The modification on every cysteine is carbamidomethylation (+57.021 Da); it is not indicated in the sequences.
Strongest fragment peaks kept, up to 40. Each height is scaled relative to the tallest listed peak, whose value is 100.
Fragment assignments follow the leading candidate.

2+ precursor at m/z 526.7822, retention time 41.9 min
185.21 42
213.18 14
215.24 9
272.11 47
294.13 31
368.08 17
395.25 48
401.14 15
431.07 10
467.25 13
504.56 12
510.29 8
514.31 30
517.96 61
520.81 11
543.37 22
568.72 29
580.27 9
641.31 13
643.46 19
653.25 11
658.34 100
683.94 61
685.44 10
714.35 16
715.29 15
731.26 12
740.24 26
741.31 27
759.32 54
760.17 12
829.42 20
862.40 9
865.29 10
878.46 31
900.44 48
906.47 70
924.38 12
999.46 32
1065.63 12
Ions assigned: {"294.13": "y2", "395.25": "y3", "510.29": "y4", "543.37": "b4", "272.11": "b4^2+", "658.34": "b5", "759.32": "b6", "906.47": "b7", "641.31": "b5-NH3", "741.31": "b6-H2O", "517.96": "precursor-H2O^2+", "760.17": "b6 iso1"}
Suggested sequence: RCLLDTFK - 98%
PTMs: only the fixed ones
Explained intensity: 47%
Cleavages seen: 4 of 7
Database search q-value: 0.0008
Source protein: Integrin-linked kinase-associated serine/threonine phosphatase 2C (Ilkap, Q8R0F6)
Species: Mus musculus
Precursor neutral mass: 1051.550 Da
Residues the ladder does not order: R1-L4

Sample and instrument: Sample organism: Mus musculus. Digestion was done with trypsin. Instrument used: Orbitrap Eclipse. Fragmentation used: HCD. The fragment scans are low resolution (about ±0.5 m/z).